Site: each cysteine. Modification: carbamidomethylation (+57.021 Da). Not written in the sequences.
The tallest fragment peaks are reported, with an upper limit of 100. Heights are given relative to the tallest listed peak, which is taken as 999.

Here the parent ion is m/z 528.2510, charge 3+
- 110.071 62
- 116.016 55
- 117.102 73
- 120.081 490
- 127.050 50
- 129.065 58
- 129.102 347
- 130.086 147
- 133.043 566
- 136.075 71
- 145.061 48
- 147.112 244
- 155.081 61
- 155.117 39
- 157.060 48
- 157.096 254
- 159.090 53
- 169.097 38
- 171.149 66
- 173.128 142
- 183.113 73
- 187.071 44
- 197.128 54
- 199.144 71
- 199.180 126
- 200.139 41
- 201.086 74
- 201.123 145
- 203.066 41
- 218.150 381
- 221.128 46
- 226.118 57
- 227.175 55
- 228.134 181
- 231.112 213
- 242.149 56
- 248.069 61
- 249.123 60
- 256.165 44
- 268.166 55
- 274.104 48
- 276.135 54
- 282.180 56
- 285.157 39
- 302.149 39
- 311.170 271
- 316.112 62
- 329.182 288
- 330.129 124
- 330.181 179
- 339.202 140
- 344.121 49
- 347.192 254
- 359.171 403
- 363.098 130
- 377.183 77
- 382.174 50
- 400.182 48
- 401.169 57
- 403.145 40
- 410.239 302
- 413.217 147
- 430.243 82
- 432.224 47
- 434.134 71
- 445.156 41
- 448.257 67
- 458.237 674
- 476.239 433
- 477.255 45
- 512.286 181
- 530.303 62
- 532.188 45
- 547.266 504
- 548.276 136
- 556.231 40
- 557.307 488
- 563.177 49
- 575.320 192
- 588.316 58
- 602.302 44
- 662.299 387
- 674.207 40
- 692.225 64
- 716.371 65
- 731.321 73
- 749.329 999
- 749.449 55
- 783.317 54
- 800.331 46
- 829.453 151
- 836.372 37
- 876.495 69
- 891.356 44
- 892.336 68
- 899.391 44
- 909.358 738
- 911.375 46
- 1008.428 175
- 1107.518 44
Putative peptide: VGAFTVVCSDAEEAK (high)
PTMs: only the fixed ones
Formula: C67H107N17O25S
Monoisotopic mass: 1581.7345 Da
Precursor error: -2.1 ppm
Bonds covered: 11 of 14
From protein: Aspartate aminotransferase, mitochondrial (got2, Q28F67)
Protein positions: 285-299
Neutral mass: 1581.731 Da
Order taken from the database: V1-G2, F4-V6
Peaks accounted for: 120.08 Imm-F; 129.07 int(GA); 129.10 a2; 130.09 y1-NH3; 133.04 Imm-C(cam); 147.11 y1; 157.10 b2; 171.15 int(VV-CO); 187.07 int(DA); 199.14 int(VV); 200.14 a3; 201.09 int(AE); 201.12 y2-NH3; 203.07 int(SD); 218.15 y2; 221.13 int(FT-CO); 228.13 b3; 231.11 int(FT-H2O); 248.07 int(CS); 249.12 int(FT); 274.10 int(SDA); 276.14 int(GAF); 316.11 int(DAE); 329.18 y3-H2O; 330.13 int(AEE); 347.19 y3; 359.17 int(VVC); 363.10 int(CSD); 377.18 int(GAFT); 401.17 int(AEEA); 403.15 int(SDAE); 434.13 int(CSDA); 445.16 int(DAEE); 458.24 b5-H2O; 547.27 y5; 548.28 y5 iso1; 557.31 b6-H2O; 575.32 b6; 662.30 y6; 731.32 y7-H2O; 749.33 y7; 891.36 y8-H2O; 892.34 y8-NH3; 909.36 y8; 1008.43 y9; 1107.52 b11

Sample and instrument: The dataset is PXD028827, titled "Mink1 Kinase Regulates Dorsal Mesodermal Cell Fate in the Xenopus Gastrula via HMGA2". The sample was prepared from Xenopus tropicalis. The sample: material: whole embryo lysate, soluble fraction; genotype: mink1 crispant; treatment: Cas9 with mink1 sgRNA injection; time: stage 11.5. Source instrument: LTQ Orbitrap Elite.